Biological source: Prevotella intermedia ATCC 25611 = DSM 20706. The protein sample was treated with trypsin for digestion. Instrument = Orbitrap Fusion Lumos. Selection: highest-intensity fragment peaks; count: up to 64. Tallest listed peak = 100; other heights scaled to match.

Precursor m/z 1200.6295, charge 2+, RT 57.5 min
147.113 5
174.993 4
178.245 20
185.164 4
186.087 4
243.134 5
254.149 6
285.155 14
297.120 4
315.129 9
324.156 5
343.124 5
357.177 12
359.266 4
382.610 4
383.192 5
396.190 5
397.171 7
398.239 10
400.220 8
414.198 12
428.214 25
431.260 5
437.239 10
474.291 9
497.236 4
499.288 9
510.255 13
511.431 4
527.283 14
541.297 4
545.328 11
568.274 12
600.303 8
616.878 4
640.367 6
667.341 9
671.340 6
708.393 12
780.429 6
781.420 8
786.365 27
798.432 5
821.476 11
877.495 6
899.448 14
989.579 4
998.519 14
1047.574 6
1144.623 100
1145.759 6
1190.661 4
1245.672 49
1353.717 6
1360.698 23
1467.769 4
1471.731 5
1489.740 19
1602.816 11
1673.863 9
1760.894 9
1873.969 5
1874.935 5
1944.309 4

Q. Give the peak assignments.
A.
147.113 → y1
186.087 → internal NA
243.134 → b2
285.155 → internal NAV
297.120 → internal ENA-H2O
315.129 → internal ENA
324.156 → internal PPE
357.177 → b3
359.266 → y3
398.239 → internal NAVL
400.220 → a4
414.198 → internal ENAV
428.214 → b4
437.239 → internal PPEL
474.291 → y4
499.288 → a5
510.255 → b5-NH3
527.283 → b5
545.328 → y5
600.303 → internal PPELY
640.367 → b6
671.340 → internal PPELYA
708.393 → y6
780.429 → b8-H2O
798.432 → b8
821.476 → y7
1047.574 → y9
1144.623 → y10
1245.672 → y11
1360.698 → y12
1471.731 → y13-H2O
1489.740 → y13
1602.816 → y14
1673.863 → y15
1760.894 → y16
1873.969 → y17

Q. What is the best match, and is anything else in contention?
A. IENAVLSALEN[Deamidated]TPPELYADIVK
Estimated probability: 0.99

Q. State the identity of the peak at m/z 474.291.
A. For m/z 474.291, the assignment is y4: the last 4 residues (DIVK), charge 1+.

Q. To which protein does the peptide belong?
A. Cell shape-determining protein MreB (mreB, A0A0S3ULS5), residues 275 to 296.

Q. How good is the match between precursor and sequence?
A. Expected m/z 1200.6309; deviation -1.1 ppm.

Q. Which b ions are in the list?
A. b2, b3, b4, b5, b6 and b8.